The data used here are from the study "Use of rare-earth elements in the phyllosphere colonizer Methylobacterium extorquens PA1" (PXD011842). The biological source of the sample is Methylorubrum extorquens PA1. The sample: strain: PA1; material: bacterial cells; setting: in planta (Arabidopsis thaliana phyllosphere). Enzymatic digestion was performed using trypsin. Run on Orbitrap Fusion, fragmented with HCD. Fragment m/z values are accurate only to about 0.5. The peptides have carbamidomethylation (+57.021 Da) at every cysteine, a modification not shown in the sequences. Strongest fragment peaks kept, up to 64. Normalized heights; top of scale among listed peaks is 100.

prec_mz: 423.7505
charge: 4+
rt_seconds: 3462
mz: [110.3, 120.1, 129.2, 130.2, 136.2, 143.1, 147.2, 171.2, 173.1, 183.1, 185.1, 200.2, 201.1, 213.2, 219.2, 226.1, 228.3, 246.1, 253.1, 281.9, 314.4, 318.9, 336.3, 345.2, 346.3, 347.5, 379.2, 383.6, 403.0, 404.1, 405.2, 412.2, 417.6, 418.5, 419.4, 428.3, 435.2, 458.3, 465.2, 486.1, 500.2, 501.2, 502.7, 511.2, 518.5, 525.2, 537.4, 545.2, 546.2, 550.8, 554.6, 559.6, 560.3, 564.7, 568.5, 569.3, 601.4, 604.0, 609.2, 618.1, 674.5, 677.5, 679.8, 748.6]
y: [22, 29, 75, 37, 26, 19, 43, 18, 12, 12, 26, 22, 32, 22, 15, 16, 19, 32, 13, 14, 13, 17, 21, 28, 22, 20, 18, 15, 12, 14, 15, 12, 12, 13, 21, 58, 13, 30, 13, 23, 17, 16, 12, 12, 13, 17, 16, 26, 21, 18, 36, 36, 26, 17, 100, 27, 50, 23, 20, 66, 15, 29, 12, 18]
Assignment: [Carbamyl]-RLDKDLVDHVIVVK [80%]
Annotation:
147.2 → y1
246.1 → y2
345.2 → y3
458.3 → y4
405.2 → y7(2+)
200.2 → b1
428.3 → b3
336.3 → b5(2+)
568.5 → b9(2+)
618.1 → b10(2+)
674.5 → b11(2+)
129.2 → y1-H2O